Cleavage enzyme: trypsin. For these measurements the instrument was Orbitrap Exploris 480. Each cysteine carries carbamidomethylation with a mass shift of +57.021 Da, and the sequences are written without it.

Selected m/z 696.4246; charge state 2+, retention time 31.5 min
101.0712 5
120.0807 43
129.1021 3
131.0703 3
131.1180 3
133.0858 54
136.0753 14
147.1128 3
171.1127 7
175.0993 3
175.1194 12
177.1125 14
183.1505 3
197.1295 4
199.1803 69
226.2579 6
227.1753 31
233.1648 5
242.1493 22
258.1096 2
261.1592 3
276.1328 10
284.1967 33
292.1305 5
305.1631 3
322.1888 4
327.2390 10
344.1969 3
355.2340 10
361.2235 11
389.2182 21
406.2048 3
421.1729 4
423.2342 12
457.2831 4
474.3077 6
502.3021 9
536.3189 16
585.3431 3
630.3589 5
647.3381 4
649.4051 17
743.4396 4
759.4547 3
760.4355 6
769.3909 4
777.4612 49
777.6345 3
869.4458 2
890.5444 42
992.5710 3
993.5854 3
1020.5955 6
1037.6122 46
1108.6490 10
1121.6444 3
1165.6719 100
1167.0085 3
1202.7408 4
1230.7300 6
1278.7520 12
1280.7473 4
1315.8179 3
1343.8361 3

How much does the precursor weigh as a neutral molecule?
The calculation (m/z − 1.00728) × 2 returns 1390.835 Da.

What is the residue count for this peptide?
It contains 12 residues.

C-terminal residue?
Arginine [R].

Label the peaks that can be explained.
y1 = 175.12, y2 = 322.19, y3 = 423.23, y4 = 536.32, y5 = 649.41, y6 = 777.46, y7 = 890.54, y8 = 1037.61, y9 = 1108.65, y10 = 1165.67, y11 = 1278.75, b2 = 227.18, b3 = 284.20, b4 = 355.23, b5 = 502.30, b7 = 743.44, y2-NH3 = 305.16, y3-NH3 = 406.20, y6-H2O = 759.45, y6-NH3 = 760.44, y8-NH3 = 1020.60, a2 = 199.18, a4 = 327.24, a5 = 474.31, internal LG = 171.11, internal FI-CO = 233.16, internal IQ = 242.15, internal FI = 261.16, internal GAF = 276.13, internal FIQ = 389.22, immonium Q = 101.07, immonium F = 120.08

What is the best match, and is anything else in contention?
1) ILGAFIQIITFR: 0.99